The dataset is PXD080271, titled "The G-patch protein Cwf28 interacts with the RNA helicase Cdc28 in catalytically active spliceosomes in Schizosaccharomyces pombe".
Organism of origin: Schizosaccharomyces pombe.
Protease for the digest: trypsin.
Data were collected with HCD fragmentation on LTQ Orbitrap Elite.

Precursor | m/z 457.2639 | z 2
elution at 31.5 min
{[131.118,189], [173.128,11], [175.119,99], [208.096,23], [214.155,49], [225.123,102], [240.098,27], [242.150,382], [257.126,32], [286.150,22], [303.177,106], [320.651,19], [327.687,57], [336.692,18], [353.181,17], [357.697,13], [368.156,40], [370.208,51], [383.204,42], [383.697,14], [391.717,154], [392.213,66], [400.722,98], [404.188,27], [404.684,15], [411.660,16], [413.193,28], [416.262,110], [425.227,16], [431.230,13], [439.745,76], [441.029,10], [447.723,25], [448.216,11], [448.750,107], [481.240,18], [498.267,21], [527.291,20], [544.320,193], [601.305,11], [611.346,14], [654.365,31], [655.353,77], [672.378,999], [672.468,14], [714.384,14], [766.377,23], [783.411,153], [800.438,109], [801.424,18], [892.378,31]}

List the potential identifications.
LQQQLQR (confidence 0.99)

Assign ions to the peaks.
175.12: y(1), 303.18: y(2), 416.26: y(3), 544.32: y(4), 672.38: y(5), 336.69: y(5)++, 800.44: y(6), 400.72: y(6)++, 242.15: b(2), 370.21: b(3), 498.27: b(4), 611.35: b(5), 286.15: y(2)-NH3, 527.29: y(4)-NH3, 655.35: y(5)-NH3, 783.41: y(6)-NH3, 392.21: y(6)-NH3++, 225.12: b(2)-NH3, 353.18: b(3)-NH3, 481.24: b(4)-NH3, 214.16: a(2), 448.75: precursor-NH3++, 257.13: internal QQ

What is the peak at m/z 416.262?
m/z 416.262 represents y(3), namely the last 3 residues (LQR), charge 1+.

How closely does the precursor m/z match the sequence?
The expected m/z is 457.2643, making the error -0.9 ppm.

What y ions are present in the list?
y1, y2, y3, y4, y5 and y6.

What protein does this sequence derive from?
Deadenylation-dependent mRNA-decapping factor pdc2 (pdc2, O42958), residues 388 to 394.